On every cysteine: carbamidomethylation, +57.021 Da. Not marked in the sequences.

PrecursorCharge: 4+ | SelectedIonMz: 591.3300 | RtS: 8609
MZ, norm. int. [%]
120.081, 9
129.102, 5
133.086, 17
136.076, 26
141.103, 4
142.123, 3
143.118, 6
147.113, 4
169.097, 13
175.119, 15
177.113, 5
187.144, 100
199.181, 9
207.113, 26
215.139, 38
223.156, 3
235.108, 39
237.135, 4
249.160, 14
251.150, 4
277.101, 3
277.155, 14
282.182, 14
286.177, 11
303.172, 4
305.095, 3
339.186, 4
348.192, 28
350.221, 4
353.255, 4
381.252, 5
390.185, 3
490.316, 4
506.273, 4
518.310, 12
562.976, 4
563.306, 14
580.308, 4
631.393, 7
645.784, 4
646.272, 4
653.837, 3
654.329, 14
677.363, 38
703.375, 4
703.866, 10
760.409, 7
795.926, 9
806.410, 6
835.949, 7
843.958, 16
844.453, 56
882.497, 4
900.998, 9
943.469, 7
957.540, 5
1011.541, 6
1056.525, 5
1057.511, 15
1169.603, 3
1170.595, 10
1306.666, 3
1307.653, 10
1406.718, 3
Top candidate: TLAYLLPAIVHINHQ(+0.98)PYLER
Est. probability: 99%
Modifications: deamidation on Q15; Molecular formula: C111H172N28O29; Calculated monoisotopic mass: 2361.2845 Da; Matched intensity: 81%; Bonds covered: 16 of 19; Taxon: Homo sapiens
Explained peaks: y1 175.12, y4 580.31, y5 677.36, y5²⁺ 339.19, y6 806.41, y7 943.47, y8 1057.51, y9 1170.60, y10 1307.65, y10²⁺ 654.33, y11 1406.72, y11²⁺ 703.87, y12²⁺ 760.41, y13²⁺ 795.93, y14²⁺ 844.45, y14³⁺ 563.31, y15²⁺ 901.00, y16²⁺ 957.54, b2 215.14, b3 286.18, y14-NH3²⁺ 835.95, a2 187.14, int(PA-CO) 141.10, int(PA) 169.10, int(AY-CO) 207.11, int(HI-CO) 223.16, int(AY) 235.11, int(VH) 237.14, int(YL-CO) 249.16, int(HI) 251.15, int(YL) 277.16, int(LPA) 282.18, int(LAY) 348.19, int(IVH) 350.22, int(PAIV) 381.25, int(PAIVH) 518.31, int(PAIVHI) 631.39, imm(Y) 136.08

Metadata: The biological source of the sample is Homo sapiens. Experimental condition: run type: fraction series; strain: HEK293; material: cells; dose: 250 µg peptide; fraction: 06. The proteins had been digested by trypsin. Fragment ions were generated by HCD.